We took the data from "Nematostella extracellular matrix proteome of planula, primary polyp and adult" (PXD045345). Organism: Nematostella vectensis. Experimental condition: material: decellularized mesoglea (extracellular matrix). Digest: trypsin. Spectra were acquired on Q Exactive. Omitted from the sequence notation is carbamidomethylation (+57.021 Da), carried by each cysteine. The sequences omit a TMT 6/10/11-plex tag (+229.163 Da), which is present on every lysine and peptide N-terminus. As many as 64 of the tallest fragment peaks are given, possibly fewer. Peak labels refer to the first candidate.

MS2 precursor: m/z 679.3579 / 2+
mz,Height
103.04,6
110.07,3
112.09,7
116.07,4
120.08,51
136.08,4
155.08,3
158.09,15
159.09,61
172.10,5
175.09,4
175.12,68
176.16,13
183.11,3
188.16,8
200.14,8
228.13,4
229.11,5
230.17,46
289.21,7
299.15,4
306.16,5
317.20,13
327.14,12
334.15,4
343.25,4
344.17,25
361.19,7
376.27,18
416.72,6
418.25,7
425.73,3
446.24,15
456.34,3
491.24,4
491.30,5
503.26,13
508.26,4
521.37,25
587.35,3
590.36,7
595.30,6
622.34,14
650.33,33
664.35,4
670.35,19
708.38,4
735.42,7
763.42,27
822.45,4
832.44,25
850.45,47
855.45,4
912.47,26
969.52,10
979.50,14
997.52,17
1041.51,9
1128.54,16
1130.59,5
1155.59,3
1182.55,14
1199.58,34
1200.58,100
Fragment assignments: 112.09 R-NH3 immonium | 120.08 F immonium | 158.09 y1-NH3 | 159.09 W immonium | 175.12 y1 | 230.17 intact tag | 289.21 a1 | 306.16 internal FW-CO | 317.20 b1 | 334.15 internal FW | 344.17 y2-NH3 | 361.19 y2 | 418.25 a2 | 446.24 b2 | 491.24 y3-NH3 | 503.26 b3 | 508.26 y3 | 595.30 y4 | 622.34 a4 | 650.33 b4 | 670.35 precursor-H2O++ | 708.38 y5 | 735.42 a5 | 763.42 b5 | 822.45 a6 | 832.44 b6-H2O | 850.45 b6 | 855.45 y6 | 912.47 y7 | 969.52 a7 | 979.50 b7-H2O | 997.52 b7 | 1041.51 y8
Sequence: SEGFLSFWR - firm
Chemical formula: C62[13C]4H93N14[15N]O16; Mass error: -1.2 ppm; Share of listed intensity explained: 65%; Bonds covered: 8 of 8; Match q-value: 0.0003; Protein's organism: Nematostella vectensis; Precursor neutral mass: 1356.701 Da